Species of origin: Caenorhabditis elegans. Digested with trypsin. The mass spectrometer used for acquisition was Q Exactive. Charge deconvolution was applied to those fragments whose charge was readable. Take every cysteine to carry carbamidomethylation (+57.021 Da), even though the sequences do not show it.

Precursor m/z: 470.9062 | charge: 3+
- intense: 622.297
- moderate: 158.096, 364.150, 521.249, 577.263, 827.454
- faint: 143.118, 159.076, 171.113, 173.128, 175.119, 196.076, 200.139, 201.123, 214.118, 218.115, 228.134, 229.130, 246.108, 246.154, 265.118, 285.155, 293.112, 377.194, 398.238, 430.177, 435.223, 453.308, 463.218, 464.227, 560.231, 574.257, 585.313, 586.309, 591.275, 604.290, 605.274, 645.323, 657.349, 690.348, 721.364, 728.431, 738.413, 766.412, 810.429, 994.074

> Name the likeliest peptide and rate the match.
YEAVNLVTGSMAR (99%)

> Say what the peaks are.
143.118: internal AV-CO, 159.076: internal TG, 171.113: internal AV, 173.128: internal VT-CO, 175.119: y1, 200.139: internal NL-CO, 201.123: internal VT, 214.118: internal VN, 228.134: internal NL, 229.130: y2-NH3, 246.108: internal TGS, 246.154: y2, 265.118: a2, 285.155: internal AVN, 293.112: b2, 364.150: b3, 377.194: y3, 398.238: internal AVNL, 435.223: a4, 463.218: b4, 464.227: y4, 521.249: y5, 560.231: b5-NH3, 577.263: b5, 604.290: y6-H2O, 605.274: y6-NH3, 622.297: y6, 690.348: b6, 721.364: y7

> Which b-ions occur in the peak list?
b2, b3, b4, b5 and b6.

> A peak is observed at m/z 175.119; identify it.
m/z 175.119, ion y1, the last residue (R), charge 1+.